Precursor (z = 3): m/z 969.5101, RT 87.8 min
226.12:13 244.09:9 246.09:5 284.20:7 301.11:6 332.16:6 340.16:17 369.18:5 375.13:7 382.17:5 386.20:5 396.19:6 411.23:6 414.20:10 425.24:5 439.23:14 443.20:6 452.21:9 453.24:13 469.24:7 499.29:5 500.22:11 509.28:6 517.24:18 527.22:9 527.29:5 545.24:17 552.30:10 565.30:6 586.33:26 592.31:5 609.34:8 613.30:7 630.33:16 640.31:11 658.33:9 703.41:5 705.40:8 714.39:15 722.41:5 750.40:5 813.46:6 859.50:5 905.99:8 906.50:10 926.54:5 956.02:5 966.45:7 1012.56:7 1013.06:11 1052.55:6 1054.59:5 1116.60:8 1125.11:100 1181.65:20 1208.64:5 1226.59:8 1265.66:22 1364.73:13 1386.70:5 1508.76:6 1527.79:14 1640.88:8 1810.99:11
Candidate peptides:
1. MGGEGLLPQNVGLLYVGGYERPFAQIK, firm, 99%
Modifications: none | Precursor error: -2.6 ppm | Share of listed intensity explained: 62% | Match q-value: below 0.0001 | Protein: mRNA-capping enzyme (RNGTT, O60942) | Protein positions: 476-502 | Species: Homo sapiens | Order not shown by the fragments: M1-G3, G5-L6, P8-Q9, N10-V11, G12-L13, G18-E20, P22-K27
Fragment assignments: internal-PQ = 226.12; internal-GGE = 244.09; b3 = 246.09; internal-GLL = 284.20; internal-GGEG = 301.11; internal-PQN = 340.16; b4 = 375.13; internal-PQNV = 439.23; a6 = 517.24; b6-H2O = 527.22; b6 = 545.24; internal-PQNVGL = 609.34; a7 = 630.33; b7-H2O = 640.31; b7 = 658.33; y6 = 703.41; y7 = 859.50; y16++ = 905.99; y16++ 13C = 906.50; y18++ = 1012.56; y18++ 13C = 1013.06; y20-NH3++ = 1116.60; y20++ = 1125.11; y21++ = 1181.65; y10 = 1208.64; y11 = 1265.66; y12 = 1364.73; y13 = 1527.79; y14 = 1640.88; y16 = 1810.99

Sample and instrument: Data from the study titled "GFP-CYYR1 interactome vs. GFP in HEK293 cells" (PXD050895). Source species: Homo sapiens. Experimental condition: strain: HEK293; material: cell lysate; extract: GFP-Trap affinity pull-down. Proteolysis was carried out with trypsin. Mass spectrometer Q Exactive HF-X, fragmentation HCD.